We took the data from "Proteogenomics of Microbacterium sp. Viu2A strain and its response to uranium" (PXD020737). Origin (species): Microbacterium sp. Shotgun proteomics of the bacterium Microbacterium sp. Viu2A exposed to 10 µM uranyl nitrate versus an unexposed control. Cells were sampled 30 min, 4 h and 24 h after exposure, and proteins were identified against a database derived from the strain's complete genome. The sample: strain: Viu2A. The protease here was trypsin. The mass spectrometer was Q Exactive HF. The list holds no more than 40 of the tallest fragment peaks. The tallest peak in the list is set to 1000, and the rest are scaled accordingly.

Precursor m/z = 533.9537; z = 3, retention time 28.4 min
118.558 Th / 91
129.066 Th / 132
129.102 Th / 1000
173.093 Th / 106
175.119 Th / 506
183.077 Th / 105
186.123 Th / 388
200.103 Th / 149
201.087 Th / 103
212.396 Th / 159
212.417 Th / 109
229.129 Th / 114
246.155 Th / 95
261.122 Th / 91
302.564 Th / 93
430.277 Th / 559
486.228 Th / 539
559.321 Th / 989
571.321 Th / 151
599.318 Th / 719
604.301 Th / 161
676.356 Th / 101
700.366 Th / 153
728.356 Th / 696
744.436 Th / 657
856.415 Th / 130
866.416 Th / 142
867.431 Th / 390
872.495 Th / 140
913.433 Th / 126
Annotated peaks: 559.321: y5+, 599.318: b5+, 728.356: b6+, 744.436: y7+, 430.277: y4+, 486.228: b4+, 175.119: y1+, 186.123: int GK, 700.366: a6+, 571.321: a5+, 872.495: y8+, 856.415: b7+, 913.433: b8+, 229.129: y2-NH3+, 173.093: int EA-CO, 183.077: int EA-H2O, 201.087: int EA, 246.155: y2+
Peptide call: REEAIEQGKEAIAR (firm, 99%)
Formula: C66H114N22O24; Backbone bonds with an ion: 9 of 13